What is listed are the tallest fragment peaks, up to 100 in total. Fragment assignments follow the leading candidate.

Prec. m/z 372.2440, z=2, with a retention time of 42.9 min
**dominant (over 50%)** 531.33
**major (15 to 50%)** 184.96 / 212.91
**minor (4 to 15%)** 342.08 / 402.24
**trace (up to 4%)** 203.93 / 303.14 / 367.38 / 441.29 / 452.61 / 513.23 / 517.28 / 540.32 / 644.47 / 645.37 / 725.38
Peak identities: 203.93 y2 +GK, 303.14 y3 +V, 402.24 y4 +V, 531.33 y5 +E, 644.47 y6 +I, 342.08 b3 +VIE, 441.29 b4 +V, 540.32 b5 +V, 513.23 y5-H2O, 184.96 a2
Peptide: VIEVVGK
Probability correct: 99%
Chemical formula: C34H62N8O10
Calculated mass: 742.4589 Da
Precursor error: +19.6 ppm
Explained intensity: 79%
Bonds covered: 5 of 6
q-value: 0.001
From protein: Dodecin domain-containing protein (dnm_095250, A0A975BX52)
Neutral mass: 742.473 Da
Order taken from the database: G6-K7

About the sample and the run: Sample: Desulfonema magnum str. Montpellier. Cleaved with trypsin. Which instrument? Bruker Daltonics amaZon series. Fragment tolerance: 0.5 m/z.